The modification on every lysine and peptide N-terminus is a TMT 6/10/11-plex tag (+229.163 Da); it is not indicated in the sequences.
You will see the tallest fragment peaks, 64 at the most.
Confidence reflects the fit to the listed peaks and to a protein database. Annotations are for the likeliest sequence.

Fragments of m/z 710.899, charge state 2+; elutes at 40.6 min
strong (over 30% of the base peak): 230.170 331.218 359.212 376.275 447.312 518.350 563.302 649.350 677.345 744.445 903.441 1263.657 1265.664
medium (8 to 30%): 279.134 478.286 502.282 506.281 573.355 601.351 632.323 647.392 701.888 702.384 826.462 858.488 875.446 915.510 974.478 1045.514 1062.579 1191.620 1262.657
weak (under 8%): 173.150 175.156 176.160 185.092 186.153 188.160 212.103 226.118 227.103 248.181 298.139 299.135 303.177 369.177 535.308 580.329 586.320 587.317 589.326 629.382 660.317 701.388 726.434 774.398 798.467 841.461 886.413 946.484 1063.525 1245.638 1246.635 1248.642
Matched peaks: 376.28 y1 +K, 447.31 y2 +A, 518.35 y3 +A, 647.39 y4 +E, 744.45 y5 +P, 858.49 y6 +N, 915.51 y7 +G, 1062.58 y8 +F, 359.21 b1 +E, 506.28 b2 +F, 563.30 b3 +G, 677.35 b4 +N, 774.40 b5 +P, 903.44 b6 +E, 974.48 b7 +A, 1045.51 b8 +A, 629.38 y4-H2O, 726.43 y5-H2O, 841.46 y6-NH3, 660.32 b4-NH3, 886.41 b6-NH3, 331.22 a1, 478.29 a2, 535.31 a3, 649.35 a4, 875.45 a6, 946.48 a7, 701.89 parent-H2O 2+, 702.38 parent-NH3 2+, 212.10 internal NP, 227.10 internal PE, 298.14 internal PEA, 369.18 internal PEAA, 230.17 intact tag
Peptide: EFGNPEAAK (90%)
Mods: only the fixed ones; Calculated mass: 1419.7764 Da; Matched intensity: 74%; Backbone bonds with an ion: 8 of 8; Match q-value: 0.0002; Protein match: GH10306p (Dmel\CG5577, Q8SXC0); Residues: 156-164; Organism: Drosophila melanogaster; Measured neutral mass: 1419.783 Da

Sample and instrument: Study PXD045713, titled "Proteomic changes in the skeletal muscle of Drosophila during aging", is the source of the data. Derived from Drosophila melanogaster. Sample conditions: run type: fraction series; strain: w1118; material: thorax (skeletal muscle), male; mixed conditions: age 1 week and 8 weeks; fraction: 10. Digestion enzyme: trypsin. The mass spectrometer used was Orbitrap Fusion, with HCD as the fragmentation method.